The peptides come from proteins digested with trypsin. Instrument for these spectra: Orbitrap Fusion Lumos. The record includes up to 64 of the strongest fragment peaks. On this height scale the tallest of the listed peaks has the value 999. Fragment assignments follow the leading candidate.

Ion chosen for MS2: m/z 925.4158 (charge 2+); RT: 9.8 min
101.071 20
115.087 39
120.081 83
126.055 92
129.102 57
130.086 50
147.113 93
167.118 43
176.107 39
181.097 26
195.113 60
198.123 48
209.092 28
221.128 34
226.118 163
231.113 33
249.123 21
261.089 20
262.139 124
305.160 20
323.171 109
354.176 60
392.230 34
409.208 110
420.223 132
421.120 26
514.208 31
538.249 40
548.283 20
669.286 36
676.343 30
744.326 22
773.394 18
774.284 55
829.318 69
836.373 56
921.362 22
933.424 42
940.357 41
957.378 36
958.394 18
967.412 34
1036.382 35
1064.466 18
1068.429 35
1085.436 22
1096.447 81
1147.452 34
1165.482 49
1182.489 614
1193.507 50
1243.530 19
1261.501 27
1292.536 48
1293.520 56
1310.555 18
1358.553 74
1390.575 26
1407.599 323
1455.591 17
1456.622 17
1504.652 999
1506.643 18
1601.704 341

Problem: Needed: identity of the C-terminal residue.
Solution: It is lysine (K).

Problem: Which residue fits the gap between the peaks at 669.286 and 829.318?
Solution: Measured gap 160.032 versus residue mass 160.031: a match to cysteine (C) with carbamidomethylation.

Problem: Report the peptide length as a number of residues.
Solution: It has 15 residues.

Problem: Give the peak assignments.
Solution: y1 at 147.113, y2 at 262.139, y3 at 409.208, y4 at 538.249, y5 at 669.286, y6 at 829.318, y7 at 957.378, y8 at 1085.436, y9 at 1182.489, y10 at 1310.555, y11 at 1407.599, y12 at 1504.652, y13 at 1601.704, b2 at 249.123, y1-H2O at 129.102, y1-NH3 at 130.086, y7-NH3 at 940.357, y10-H2O at 1292.536, y10-NH3 at 1293.520, y11-NH3 at 1390.575, b2-H2O at 231.113, a2 at 221.128, internal PP-CO at 167.118, internal PP at 195.113, internal PQ-CO at 198.123, internal PQ at 226.118, internal ME at 261.089, internal PPQ at 323.171, internal QPQ at 354.176, internal PPPQ at 420.223, internal C[+57.0215]ME at 421.120, internal PQQC[+57.0215] at 514.208, internal PPQPQ at 548.283, internal PPQPQQ at 676.343, internal PQQC[+57.0215]ME at 774.284, immonium Q at 101.071, immonium F at 120.081

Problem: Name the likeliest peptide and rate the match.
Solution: FTPPPQPQQC[+57.0215]MEFDK, 99%

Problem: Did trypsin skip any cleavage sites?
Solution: Zero.